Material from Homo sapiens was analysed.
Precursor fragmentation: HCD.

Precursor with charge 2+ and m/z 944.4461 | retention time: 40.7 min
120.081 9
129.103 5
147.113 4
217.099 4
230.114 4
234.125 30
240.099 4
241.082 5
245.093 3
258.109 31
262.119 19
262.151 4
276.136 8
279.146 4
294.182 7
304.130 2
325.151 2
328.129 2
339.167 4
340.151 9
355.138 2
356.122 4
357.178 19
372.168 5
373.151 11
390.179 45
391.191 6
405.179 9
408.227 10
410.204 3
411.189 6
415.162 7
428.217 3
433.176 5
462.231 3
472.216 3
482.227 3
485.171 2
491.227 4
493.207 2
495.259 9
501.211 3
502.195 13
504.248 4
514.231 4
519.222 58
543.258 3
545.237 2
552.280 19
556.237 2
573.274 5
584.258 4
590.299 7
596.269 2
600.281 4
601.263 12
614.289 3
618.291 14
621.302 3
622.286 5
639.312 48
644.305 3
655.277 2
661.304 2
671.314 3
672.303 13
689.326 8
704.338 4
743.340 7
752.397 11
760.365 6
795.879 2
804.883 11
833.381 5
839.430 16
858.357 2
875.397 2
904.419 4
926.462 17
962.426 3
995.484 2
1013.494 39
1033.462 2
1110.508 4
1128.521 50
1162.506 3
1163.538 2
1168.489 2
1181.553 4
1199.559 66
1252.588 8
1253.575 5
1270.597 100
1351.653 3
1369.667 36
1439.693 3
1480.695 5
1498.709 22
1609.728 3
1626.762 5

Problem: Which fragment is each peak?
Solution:
| m/z | ion |
|---|---|
| 147.113 | y1 |
| 294.182 | y2 |
| 408.227 | y3 |
| 495.259 | y4 |
| 552.280 | y5 |
| 639.312 | y6 |
| 752.397 | y7 |
| 839.430 | y8 |
| 926.462 | y9 |
| 1013.494 | y10 |
| 1128.521 | y11 |
| 1199.559 | y12 |
| 600.281 | y12++ |
| 1270.597 | y13 |
| 1369.667 | y14 |
| 1498.709 | y15 |
| 1626.762 | y16 |
| 262.119 | b2 |
| 390.179 | b3 |
| 519.222 | b4 |
| 618.291 | b5 |
| 689.326 | b6 |
| 760.365 | b7 |
| 875.397 | b8 |
| 962.426 | b9 |
| 129.103 | y1-H2O |
| 621.302 | y6-H2O |
| 622.286 | y6-NH3 |
| 995.484 | y10-H2O |
| 1110.508 | y11-H2O |
| 1181.553 | y12-H2O |
| 1252.588 | y13-H2O |
| 1253.575 | y13-NH3 |
| 1351.653 | y14-H2O |
| 1480.695 | y15-H2O |
| 1609.728 | y16-NH3 |
| 804.883 | y16-H2O++ |
| 245.093 | b2-NH3 |
| 372.168 | b3-H2O |
| 373.151 | b3-NH3 |
| 501.211 | b4-H2O |
| 502.195 | b4-NH3 |
| 601.263 | b5-NH3 |
| 671.314 | b6-H2O |
| 672.303 | b6-NH3 |
| 743.340 | b7-NH3 |
| 234.125 | a2 |
| 491.227 | a4 |
| 590.299 | a5 |
| 230.114 | internal QE-CO |
| 240.099 | internal QE-H2O |
| 258.109 | internal QE |
| 276.136 | internal FQ |
| 339.167 | internal QEV-H2O |
| 357.178 | internal QEV |
| 405.179 | internal FQE |
| 428.217 | internal QEVA |
| 504.248 | internal FQEV |
| 120.081 | immonium F |

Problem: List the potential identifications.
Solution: NFQEVAADSSSISGSNFK, probability 0.99

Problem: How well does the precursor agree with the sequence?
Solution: Error +6.9 ppm vs. calculated m/z 944.4396.